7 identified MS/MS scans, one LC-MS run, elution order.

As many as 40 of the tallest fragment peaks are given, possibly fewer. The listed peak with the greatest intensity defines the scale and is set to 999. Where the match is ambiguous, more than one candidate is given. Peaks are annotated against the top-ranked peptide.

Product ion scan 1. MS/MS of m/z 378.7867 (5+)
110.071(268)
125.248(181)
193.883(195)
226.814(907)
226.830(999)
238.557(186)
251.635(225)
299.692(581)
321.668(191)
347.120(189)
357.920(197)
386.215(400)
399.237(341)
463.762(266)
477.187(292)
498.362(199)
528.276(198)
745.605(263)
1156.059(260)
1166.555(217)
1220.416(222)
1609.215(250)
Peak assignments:
| m/z | ion |
|---|---|
| 299.692 | b2++ |
| 399.237 | b4++ |
| 463.762 | b5++ |
| 528.276 | b6++ |
| 386.215 | y3-CH4SO |
| 110.071 | Imm-H |
Putative peptide: (tmtpro)-RHAQEEM(ox)THM(ox)QR (90%)
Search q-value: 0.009

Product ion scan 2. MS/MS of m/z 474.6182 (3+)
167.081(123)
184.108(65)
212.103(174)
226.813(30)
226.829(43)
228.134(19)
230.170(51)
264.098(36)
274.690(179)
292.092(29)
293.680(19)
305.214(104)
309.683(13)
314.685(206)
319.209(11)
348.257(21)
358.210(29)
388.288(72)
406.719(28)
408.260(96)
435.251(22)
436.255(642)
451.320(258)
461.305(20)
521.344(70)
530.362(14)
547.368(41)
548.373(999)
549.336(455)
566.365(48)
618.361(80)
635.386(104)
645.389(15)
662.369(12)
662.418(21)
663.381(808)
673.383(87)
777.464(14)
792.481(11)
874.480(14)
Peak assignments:
| m/z | ion |
|---|---|
| 451.320 | y1 |
| 548.373 | y2 |
| 274.690 | y2++ |
| 662.418 | y3 |
| 436.255 | b1 |
| 549.336 | b2 |
| 663.381 | b3 |
| 874.480 | b5 |
| 530.362 | y2-H2O |
| 645.389 | y3-NH3 |
| 408.260 | a1 |
| 521.344 | a2 |
| 635.386 | a3 |
| 184.108 | internal NP-CO |
| 212.103 | internal NP |
| 228.134 | internal IN |
| 305.214 | whole tag |
Putative peptide: (tmtpro)-MINPNPK(tmtpro) (99%)
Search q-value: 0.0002

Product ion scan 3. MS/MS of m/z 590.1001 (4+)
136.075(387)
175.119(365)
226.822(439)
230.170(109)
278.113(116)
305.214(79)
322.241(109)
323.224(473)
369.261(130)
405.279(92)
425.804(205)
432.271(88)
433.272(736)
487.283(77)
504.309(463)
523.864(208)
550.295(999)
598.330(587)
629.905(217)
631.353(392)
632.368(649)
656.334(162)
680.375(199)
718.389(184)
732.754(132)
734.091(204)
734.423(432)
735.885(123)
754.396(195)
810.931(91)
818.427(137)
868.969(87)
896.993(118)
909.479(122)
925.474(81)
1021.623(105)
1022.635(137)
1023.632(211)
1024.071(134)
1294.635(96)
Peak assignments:
| m/z | ion |
|---|---|
| 175.119 | y1 |
| 550.295 | y10++ |
| 656.334 | y12++ |
| 754.396 | y14++ |
| 810.931 | y15++ |
| 369.261 | b1++ |
| 425.804 | b2++ |
| 523.864 | b4++ |
| 629.905 | b6++ |
| 1294.635 | y12-NH3 |
| 305.214 | whole tag |
Putative peptide: (tmtpro)-K(tmtpro)LPVPDSPGLRPTTDR (90%)
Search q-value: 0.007

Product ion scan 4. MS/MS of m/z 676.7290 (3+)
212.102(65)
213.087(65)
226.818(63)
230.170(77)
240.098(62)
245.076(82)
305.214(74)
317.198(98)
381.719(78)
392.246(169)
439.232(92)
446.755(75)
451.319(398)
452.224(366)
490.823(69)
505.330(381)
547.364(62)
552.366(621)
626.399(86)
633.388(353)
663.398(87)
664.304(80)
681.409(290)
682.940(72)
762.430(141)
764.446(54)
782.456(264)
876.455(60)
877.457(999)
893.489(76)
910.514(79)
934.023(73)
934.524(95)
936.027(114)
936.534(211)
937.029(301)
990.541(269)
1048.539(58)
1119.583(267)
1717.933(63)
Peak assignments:
| m/z | ion |
|---|---|
| 452.224 | y4 |
| 664.304 | y6 |
| 1048.539 | y10 |
| 490.823 | b4++ |
| 547.364 | b5++ |
| 626.399 | b7++ |
| 682.940 | b8++ |
| 305.214 | whole tag |
Putative peptide: (tmtpro)-K(tmtpro)SGVLTGLPDGYGR (90%)
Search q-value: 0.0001
Likely interfering peptide: (tmtpro)-SIQEDLEQTETK(tmtpro) (3+), giving y1 451.319, b2 505.330, y2 552.366, b3 633.388, y3 681.409, b4 762.430, y4 782.456, b5 877.457, y5 910.514, b6 990.541, b7 1119.583

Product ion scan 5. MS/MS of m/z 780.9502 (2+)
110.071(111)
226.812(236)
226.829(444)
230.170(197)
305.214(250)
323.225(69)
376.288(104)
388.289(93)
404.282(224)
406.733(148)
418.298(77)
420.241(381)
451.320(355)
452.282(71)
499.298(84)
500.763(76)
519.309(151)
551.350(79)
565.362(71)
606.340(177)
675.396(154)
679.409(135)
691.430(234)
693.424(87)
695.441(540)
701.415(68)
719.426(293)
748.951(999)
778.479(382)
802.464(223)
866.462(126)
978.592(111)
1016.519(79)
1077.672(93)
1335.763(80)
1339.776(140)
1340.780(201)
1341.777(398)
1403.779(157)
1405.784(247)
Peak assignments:
| m/z | ion |
|---|---|
| 451.320 | y1 |
| 695.441 | y3 |
| 420.241 | b1 |
| 519.309 | b2 |
| 606.340 | b3 |
| 719.426 | b4 |
| 866.462 | b5 |
| 778.479 | y4-CH4SO |
| 978.592 | y6-CH4SO |
| 701.415 | b4-H2O |
| 802.464 | b5-CH4SO |
| 691.430 | a4 |
| 748.951 | parent-CH4SO++ |
| 305.214 | whole tag |
Putative peptide: (tmtpro)-DVSIM(ox)PFK(tmtpro) (99%)
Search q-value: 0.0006

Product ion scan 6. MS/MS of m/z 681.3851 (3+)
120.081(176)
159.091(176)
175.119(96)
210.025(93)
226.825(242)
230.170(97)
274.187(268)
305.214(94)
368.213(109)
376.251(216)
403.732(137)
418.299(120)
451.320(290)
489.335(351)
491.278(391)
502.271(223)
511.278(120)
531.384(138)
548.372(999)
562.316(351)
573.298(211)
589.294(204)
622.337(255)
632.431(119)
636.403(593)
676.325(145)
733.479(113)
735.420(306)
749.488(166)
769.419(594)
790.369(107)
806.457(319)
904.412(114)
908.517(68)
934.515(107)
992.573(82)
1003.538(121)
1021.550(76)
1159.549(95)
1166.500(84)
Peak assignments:
| m/z | ion |
|---|---|
| 451.320 | y1 |
| 548.372 | y2 |
| 908.517 | y5 |
| 622.337 | b3 |
| 735.420 | b4 |
| 806.457 | b5 |
| 934.515 | b6 |
| 1021.550 | b7 |
| 1003.538 | b7-H2O |
| 159.091 | Imm-W |
| 305.214 | whole tag |
Putative peptide: (tmtpro)-TSELAQSLSSWPK(tmtpro) (99%)
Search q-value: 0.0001

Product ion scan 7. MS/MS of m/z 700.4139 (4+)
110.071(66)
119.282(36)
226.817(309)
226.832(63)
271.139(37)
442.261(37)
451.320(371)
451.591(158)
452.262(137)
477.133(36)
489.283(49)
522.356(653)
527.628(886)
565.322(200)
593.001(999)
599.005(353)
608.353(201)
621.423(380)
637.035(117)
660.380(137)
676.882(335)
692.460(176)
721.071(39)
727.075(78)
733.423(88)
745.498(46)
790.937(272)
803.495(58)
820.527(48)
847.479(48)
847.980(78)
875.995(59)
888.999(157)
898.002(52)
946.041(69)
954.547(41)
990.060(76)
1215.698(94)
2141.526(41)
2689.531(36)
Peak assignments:
| m/z | ion |
|---|---|
| 451.320 | y1 |
| 522.356 | y2 |
| 621.423 | y3 |
| 692.460 | y4 |
| 452.262 | b5++ |
| 1215.698 | b8 |
| 608.353 | b8++ |
| 676.882 | b9++ |
| 451.591 | b9+++ |
| 733.423 | b10++ |
| 489.283 | b10+++ |
| 790.937 | b11++ |
| 527.628 | b11+++ |
| 847.479 | b12++ |
| 565.322 | b12+++ |
| 898.002 | b13++ |
| 599.005 | b13+++ |
| 954.547 | b14++ |
| 990.060 | b15++ |
| 660.380 | b15+++ |
| 803.495 | y5-NH3 |
| 888.999 | b13-H2O++ |
| 271.139 | internal AQA |
| 110.071 | Imm-H |
| 847.980 | b12++ M+1 |
Putative peptide: (tmtpro)-ERVVDQLAHIDLTLAQAVAK(tmtpro) (99%)
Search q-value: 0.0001

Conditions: The protein sample was treated with trypsin for digestion. The experiment used Orbitrap Fusion Lumos as its mass spectrometer.